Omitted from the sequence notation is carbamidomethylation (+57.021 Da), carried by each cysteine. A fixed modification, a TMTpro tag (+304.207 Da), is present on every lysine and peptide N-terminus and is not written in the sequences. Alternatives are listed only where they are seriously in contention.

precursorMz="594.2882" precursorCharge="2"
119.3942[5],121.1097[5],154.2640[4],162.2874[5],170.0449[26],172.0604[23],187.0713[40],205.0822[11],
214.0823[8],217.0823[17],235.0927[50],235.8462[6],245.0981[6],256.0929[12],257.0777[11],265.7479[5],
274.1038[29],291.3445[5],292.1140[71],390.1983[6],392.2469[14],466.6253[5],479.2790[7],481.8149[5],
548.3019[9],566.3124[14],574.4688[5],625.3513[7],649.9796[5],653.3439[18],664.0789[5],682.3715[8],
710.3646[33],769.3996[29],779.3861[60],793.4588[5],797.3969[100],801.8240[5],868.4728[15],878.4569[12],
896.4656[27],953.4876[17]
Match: SSSSGSVGES - high, 99%
Modified residues: only the fixed ones; Calculated mass: 1186.5638 Da; Error: -1.7 ppm; Bonds covered: 8 of 9; From protein: Keratin, type I cytoskeletal 10 (KRT10, P13645); Residues: 568-577; Cleavage: one end was not made by the enzyme; Order taken from the database: E9-S10
Peak annotations: {"b6": 797.40, "y3": 292.11, "b6-H2O": 779.39, "y2": 235.09, "internal-GE": 187.07, "b5": 710.36, "y3-H2O": 274.10, "a6": 769.40, "b7": 896.47, "b4": 653.34, "y2-H2O": 217.08, "b8": 953.49, "a7": 868.47, "b3": 566.31, "b1": 392.25, "b7-H2O": 878.46, "b3-H2O": 548.30, "a5": 682.37, "a4": 625.35, "b2": 479.28}

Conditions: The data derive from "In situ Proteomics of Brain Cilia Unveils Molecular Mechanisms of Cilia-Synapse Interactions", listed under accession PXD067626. This one is from Mus musculus. Experimental condition: extract: streptavidin-enriched biotinylated proteins; fraction: fraction 1. Digestion: trypsin. Fragmentation = HCD.